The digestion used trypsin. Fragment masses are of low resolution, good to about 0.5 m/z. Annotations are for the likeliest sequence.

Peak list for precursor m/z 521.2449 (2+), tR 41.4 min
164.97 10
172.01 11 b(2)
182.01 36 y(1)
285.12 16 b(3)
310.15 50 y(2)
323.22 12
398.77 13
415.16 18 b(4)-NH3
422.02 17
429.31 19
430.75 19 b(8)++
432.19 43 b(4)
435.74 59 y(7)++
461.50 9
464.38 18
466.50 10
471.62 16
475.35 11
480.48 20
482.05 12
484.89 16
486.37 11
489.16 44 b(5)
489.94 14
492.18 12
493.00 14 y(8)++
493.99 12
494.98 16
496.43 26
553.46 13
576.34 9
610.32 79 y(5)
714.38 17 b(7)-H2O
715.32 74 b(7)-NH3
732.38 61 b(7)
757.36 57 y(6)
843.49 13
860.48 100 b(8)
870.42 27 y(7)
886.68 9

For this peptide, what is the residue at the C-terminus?
Tyrosine, symbol Y.

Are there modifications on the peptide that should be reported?
Yes. Reportable: oxidation on M4.

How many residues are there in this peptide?
9 residues long.

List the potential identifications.
GNLM(+15.99)GGWKY - confident

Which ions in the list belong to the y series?
y1, y2, y5, y6, y7 and y8.

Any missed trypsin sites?
Uncut after K8; total 1.